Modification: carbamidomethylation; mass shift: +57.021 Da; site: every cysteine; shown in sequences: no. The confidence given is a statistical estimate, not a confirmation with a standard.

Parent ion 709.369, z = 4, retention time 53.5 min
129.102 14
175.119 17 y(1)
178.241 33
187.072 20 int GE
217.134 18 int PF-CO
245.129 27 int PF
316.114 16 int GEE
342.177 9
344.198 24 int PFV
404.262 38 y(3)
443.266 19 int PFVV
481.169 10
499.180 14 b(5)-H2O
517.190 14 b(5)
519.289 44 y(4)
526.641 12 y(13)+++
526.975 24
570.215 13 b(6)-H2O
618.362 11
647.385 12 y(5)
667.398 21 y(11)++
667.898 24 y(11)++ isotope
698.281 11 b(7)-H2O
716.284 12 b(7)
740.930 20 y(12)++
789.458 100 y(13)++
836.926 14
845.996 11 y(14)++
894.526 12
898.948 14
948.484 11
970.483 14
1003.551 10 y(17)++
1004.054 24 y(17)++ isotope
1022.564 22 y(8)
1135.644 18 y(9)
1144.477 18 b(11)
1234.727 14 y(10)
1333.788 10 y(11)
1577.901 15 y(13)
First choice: EDGSQAQLGEELPFVVIEFVKDTKR
How sure: almost certain, 99%
Competing matches: nothing close
Calculated monoisotopic mass: 2833.4498 Da
Matched intensity: 79%
Observed mass: 2833.447 Da
Order not fixed by the main ion series: E1-Q5, A6-Q7, G9-E11, E18-V20, T23-K24

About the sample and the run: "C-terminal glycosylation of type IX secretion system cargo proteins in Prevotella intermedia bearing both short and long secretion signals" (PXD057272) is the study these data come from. Sampled organism(s): Prevotella intermedia ATCC 25611 = DSM 20706. Sample conditions: strain: ATCC 25611; medium: brain-heart infusion and tryptic soy broth with hemin, vitamin K and cysteine; time: 24 h growth. Digested with trypsin. The measurements were made on Orbitrap Fusion Lumos.